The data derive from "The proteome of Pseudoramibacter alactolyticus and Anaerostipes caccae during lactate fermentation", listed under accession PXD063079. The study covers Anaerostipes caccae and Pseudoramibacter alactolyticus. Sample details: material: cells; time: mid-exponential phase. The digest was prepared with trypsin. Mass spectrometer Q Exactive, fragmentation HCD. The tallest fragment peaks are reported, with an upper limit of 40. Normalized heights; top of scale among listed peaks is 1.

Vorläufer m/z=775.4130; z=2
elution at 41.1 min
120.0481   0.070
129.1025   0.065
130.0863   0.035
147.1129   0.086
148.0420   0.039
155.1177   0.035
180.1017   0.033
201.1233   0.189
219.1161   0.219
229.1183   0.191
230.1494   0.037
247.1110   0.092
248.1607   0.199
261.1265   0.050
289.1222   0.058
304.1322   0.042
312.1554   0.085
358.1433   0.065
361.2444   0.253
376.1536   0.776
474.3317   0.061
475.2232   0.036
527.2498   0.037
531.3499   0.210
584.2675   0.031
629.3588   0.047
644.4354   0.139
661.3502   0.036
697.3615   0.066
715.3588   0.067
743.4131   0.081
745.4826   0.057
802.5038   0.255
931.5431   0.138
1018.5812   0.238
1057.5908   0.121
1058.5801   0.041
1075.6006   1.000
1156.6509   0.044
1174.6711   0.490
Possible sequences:
- DLM(+15.99)VGSEGTLGIITK - confident, 99%
Modified residues: oxidation on M3
Molecular formula: C66H116N16O24S
Theoretical neutral mass: 1548.8069 Da
Error: +2.9 ppm
Share of listed intensity explained: 92%
Cleavages seen: 13 of 14
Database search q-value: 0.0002
Protein's organism: Anaerostipes caccae
Residues the ladder does not order: D1-L2
Fragment annotation:
120.0481   0.070 none
129.1025   0.065 y1-H2O
130.0863   0.035 y1-NH3
147.1129   0.086 y1
148.0420   0.039 none
155.1177   0.035 none
180.1017   0.033 none
201.1233   0.189 a2
219.1161   0.219 int. M(+15.99)V-CO
229.1183   0.191 b2
230.1494   0.037 y2-H2O
247.1110   0.092 int. M(+15.99)V
248.1607   0.199 y2
261.1265   0.050 int. LM(+15.99)
289.1222   0.058 none
304.1322   0.042 int. M(+15.99)VG
312.1554   0.085 b3-CH4SO
358.1433   0.065 b3-H2O
361.2444   0.253 y3
376.1536   0.776 b3
474.3317   0.061 y4
475.2232   0.036 b4
527.2498   0.037 none
531.3499   0.210 y5
584.2675   0.031 none
629.3588   0.047 y13-CH4SO(2+)
644.4354   0.139 y6
661.3502   0.036 y13(2+)
697.3615   0.066 none
715.3588   0.067 none
743.4131   0.081 precursor-CH4SO(2+)
745.4826   0.057 y7
802.5038   0.255 y8
931.5431   0.138 y9
1018.5812   0.238 y10
1057.5908   0.121 y11-H2O
1058.5801   0.041 y11-NH3
1075.6006   1.000 y11
1156.6509   0.044 y12-H2O
1174.6711   0.490 y12